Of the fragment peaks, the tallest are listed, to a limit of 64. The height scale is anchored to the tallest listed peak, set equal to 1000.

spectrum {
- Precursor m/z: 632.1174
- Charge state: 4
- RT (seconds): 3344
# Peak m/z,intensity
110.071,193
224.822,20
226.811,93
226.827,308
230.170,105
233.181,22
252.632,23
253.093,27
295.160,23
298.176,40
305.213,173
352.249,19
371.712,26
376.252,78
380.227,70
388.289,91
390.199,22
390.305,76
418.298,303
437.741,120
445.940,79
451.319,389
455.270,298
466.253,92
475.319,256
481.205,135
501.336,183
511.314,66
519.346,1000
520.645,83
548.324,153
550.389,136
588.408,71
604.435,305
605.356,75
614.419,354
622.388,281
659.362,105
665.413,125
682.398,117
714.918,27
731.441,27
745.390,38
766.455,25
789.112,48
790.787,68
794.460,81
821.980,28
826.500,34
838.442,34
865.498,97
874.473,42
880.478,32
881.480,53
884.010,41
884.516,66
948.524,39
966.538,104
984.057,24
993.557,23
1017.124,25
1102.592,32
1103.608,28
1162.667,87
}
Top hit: [TMTpro]-AVFHDGK[TMTpro]PVTAEDVK[TMTpro], 99%
Mods: a TMTpro tag on the N-terminus, a TMTpro tag on K7 and a TMTpro tag on K15
Chemical formula: C96[13C]21H188N22[15N]6O32
Calculated monoisotopic mass: 2524.4471 Da
Cleavage: one end was not made by the enzyme
Order not shown by the fragments: P8-V9
Fragment annotation: immonium H (110.071), internal PVT (298.176), tag ion (305.213), b_1 (376.252), b_4++ (380.227), b_5++ (437.741), y_1 (451.319), b_7+++ (455.270), b_6++ (466.253), b_2 (475.319), b_9+++ (520.645), y_2 (550.389), internal DGK[TMTpro] (605.356), b_3 (622.388), b_13+++ (659.362), y_3 (665.413), b_7++ (682.398), y_4 (794.460), b_10-H2O++ (821.980), y_10++ (826.500), y_5 (865.498), b_5 (874.473), y_11++ (884.010), y_11++ iso1 (884.516), y_6-H2O (948.524), y_6 (966.538), y_8 (1162.667)

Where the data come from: The proteins had been digested by trypsin. The spectra were recorded on Orbitrap Fusion Lumos.